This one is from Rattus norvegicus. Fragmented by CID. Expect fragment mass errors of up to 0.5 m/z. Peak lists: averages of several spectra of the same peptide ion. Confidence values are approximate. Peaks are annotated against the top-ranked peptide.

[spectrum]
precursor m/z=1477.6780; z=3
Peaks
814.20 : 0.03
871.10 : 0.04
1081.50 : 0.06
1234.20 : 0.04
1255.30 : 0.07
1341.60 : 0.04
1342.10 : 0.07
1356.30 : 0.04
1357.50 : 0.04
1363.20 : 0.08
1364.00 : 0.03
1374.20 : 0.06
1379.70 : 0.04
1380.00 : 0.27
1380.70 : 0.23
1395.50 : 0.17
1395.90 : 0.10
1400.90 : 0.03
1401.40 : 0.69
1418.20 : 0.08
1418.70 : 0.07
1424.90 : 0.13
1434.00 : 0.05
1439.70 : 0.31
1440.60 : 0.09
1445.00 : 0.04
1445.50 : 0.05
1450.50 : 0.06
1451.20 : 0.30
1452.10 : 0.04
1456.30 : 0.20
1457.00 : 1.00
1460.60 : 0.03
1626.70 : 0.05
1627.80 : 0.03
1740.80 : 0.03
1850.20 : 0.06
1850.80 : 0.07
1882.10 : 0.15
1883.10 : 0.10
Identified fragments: y36(3+) at 1401.40, y37(3+) at 1439.70, b25(2+) at 1451.20, y25(2+) at 1456.30, y32(2+) at 1882.10, y9 at 1081.50, y14 at 1626.70, y11 at 1341.60, y23(2+) at 1356.30, y15(2+) at 871.10, y14(2+) at 814.20, y14 M+1 at 1627.80, y15 at 1740.80
Interpretation: DDNPNLPPFQRPEAEAM(ox)C(cam)TSFQENPTSFLGHYLHEVAR
Confidence: 60%
Could also be: other, 40%